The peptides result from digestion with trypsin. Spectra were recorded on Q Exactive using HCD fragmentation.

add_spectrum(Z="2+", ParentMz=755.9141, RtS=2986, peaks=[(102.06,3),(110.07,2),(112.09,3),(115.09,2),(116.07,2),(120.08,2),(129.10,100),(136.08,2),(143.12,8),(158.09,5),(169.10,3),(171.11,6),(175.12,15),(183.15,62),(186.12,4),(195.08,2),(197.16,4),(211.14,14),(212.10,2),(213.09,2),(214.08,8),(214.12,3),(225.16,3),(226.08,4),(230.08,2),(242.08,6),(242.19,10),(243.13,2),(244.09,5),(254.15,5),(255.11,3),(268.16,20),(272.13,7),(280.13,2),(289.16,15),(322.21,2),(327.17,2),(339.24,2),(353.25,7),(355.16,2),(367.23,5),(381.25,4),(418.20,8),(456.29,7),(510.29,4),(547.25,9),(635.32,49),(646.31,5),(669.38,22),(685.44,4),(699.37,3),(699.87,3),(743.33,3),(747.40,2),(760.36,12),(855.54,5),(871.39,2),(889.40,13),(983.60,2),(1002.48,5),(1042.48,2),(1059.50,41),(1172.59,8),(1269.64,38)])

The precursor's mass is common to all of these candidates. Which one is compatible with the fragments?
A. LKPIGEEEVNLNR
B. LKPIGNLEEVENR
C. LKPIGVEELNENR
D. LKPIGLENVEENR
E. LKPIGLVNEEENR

LKPIGLENVEENR, option D. How many b and y ions match? 10 for A, 12 for B, 11 for C, 15 for D and 13 for E.

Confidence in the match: 99%
Assignments: 183.15 = PI-CO internal, 635.32 = y11^2, 1059.50 = y9, 1269.64 = y11, 268.16 = PIG internal, 289.16 = y2, 175.12 = y1, 211.14 = PI internal, 889.40 = y7, 760.36 = y6, 242.19 = b2, 547.25 = y4, 143.12 = IG-CO internal, 418.20 = y3, 1172.59 = y10, 272.13 = y2-NH3, 171.11 = IG internal, 1002.48 = y8, 158.09 = y1-NH3, 367.23 = b7-H2O^2, 646.31 = y5, 244.09 = EN internal, 510.29 = PIGLE internal, 226.08 = EN-H2O internal, 186.12 = NV-CO internal, 381.25 = PIGL internal, 112.09 = imm(R-NH3), 225.16 = b2-NH3, 699.87 = y12^2+i, 743.33 = y6-NH3, 699.37 = y12^2, 214.12 = NV internal, 102.06 = imm(E), 1042.48 = y9-NH3, 747.40 = p-NH3^2, 339.24 = b3, 243.13 = LE internal, 322.21 = b3-NH3, 871.39 = y7-H2O